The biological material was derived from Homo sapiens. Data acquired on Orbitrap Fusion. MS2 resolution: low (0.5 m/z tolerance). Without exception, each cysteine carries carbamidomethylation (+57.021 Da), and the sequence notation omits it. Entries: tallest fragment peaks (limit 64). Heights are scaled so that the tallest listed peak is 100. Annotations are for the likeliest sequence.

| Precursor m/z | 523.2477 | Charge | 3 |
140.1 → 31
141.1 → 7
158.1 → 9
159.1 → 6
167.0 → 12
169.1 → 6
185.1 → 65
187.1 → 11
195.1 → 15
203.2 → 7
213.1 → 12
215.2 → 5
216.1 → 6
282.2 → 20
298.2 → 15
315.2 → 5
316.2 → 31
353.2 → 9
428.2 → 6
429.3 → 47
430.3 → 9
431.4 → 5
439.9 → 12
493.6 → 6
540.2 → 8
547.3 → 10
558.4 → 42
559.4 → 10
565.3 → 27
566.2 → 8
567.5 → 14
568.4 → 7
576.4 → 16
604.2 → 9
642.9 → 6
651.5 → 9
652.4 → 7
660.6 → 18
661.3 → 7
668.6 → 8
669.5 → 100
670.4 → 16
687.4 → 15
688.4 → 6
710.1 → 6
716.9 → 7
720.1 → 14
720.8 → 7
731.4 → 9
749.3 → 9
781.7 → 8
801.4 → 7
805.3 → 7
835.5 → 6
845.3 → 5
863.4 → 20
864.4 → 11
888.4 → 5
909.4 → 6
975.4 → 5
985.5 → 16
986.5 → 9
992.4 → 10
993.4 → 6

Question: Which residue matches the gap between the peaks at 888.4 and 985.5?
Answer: The two peaks differ by 97.1; this matches proline (P), residue mass 97.1.

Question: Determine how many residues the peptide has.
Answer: A total of 13 residues.

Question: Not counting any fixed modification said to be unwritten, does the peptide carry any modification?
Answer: Yes (a heavy SILAC label on R5 and a heavy SILAC label on R13).

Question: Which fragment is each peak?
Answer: 669.5: y11(2+), 185.1: y1, 429.3: y3, 558.4: y4, 316.2: y2, 565.3: b5-H2O, 863.4: b8-H2O, 985.5: y8, 576.4: y9(2+), 298.2: y2-H2O, 687.4: y5, 720.1: y12(2+), 567.5: y9-H2O(2+), 167.0: y1-H2O, 213.1: b2-H2O, 864.4: b8-H2O isotope, 559.4: y4 isotope, 986.5: y8 isotope, 430.3: y3 isotope, 749.3: b7-H2O, 203.2: a2, 801.4: y6, 688.4: y5 isotope, 888.4: y7, 215.2: y3(2+)

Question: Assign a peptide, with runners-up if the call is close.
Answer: ETGER(+10.01)PSNEEIMR(+10.01)
How sure: 99%

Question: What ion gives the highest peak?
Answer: m/z 669.5 is y11(2+): the last 11 residues (GERPSNEEIMR), charge 2+.

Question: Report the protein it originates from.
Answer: Mitochondrial proton/calcium exchanger protein (LETM1, O95202), residues 295 to 307.

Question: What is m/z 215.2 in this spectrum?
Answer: m/z 215.2 is y3(2+): the last 3 residues (IMR), charge 2+.

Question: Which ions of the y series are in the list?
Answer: y1, y2, y3, y4, y5, y6, y7, y8, y9, y11 and y12.